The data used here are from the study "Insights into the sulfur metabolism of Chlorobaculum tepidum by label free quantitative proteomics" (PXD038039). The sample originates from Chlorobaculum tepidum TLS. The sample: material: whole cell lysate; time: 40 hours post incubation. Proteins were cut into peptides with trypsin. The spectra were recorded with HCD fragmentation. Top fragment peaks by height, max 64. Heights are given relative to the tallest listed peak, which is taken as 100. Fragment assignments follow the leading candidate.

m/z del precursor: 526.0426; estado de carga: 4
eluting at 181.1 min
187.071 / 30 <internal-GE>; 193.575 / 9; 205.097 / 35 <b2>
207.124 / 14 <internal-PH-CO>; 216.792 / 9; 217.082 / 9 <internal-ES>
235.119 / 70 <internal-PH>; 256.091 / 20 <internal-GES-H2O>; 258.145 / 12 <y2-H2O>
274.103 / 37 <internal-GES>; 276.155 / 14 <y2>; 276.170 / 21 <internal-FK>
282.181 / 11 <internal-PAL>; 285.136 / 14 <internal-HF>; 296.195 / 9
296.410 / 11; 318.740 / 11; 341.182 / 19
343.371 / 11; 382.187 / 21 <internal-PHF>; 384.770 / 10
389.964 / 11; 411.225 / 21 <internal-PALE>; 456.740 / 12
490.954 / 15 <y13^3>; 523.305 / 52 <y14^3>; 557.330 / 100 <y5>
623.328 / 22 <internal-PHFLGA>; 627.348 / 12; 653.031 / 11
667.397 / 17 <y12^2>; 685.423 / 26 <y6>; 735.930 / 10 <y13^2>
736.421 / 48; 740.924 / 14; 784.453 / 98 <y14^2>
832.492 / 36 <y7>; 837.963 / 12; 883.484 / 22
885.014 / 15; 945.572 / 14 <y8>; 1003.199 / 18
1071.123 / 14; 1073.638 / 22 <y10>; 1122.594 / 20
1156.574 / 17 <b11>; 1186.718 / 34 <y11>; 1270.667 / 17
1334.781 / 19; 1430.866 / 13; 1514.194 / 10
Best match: FGESIPHFLGAIFKPALEK
Probability: 99%
Modifications: none; Mass error: +0.2 ppm; Explained intensity: 69%; Cleavages seen: 11 of 18; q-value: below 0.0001; Protein's organism: Chlorobaculum tepidum